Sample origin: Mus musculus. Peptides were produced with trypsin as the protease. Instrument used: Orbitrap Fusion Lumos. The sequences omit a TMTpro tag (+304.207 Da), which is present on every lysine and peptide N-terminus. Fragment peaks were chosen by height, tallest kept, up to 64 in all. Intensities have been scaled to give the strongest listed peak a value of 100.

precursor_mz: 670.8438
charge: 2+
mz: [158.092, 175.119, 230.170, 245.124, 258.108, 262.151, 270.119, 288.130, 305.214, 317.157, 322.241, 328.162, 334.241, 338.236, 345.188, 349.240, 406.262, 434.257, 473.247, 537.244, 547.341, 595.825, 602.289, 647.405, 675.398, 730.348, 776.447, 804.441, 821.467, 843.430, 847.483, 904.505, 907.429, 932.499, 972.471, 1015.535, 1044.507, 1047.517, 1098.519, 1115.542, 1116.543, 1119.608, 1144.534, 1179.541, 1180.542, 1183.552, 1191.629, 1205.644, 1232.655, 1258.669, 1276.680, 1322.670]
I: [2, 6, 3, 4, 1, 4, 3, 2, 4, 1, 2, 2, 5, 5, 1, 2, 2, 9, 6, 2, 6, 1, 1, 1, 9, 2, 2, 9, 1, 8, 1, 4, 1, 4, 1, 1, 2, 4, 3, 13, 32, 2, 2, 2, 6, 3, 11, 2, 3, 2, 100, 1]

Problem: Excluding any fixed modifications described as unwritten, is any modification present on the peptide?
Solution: Yes. Mods: oxidation on M6.

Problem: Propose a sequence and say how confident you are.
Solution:
#1 ELQEQM(+15.99)SR | 99%

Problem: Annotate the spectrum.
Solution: {"175.119": "y1", "262.151": "y2", "537.244": "y4", "907.429": "y7", "434.257": "b1", "547.341": "b2", "675.398": "b3", "804.441": "b4", "932.499": "b5", "158.092": "y1-NH3", "245.124": "y2-NH3", "345.188": "y3-CH4SO", "473.247": "y4-CH4SO", "602.289": "y5-CH4SO", "730.348": "y6-CH4SO", "843.430": "y7-CH4SO", "1015.535": "b6-CH4SO", "406.262": "a1", "647.405": "a3", "776.447": "a4", "904.505": "a5", "305.214": "tag ion"}

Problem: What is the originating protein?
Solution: eIF5-mimic protein 2 (Bzw1, Q9CQC6), residues 260 to 267.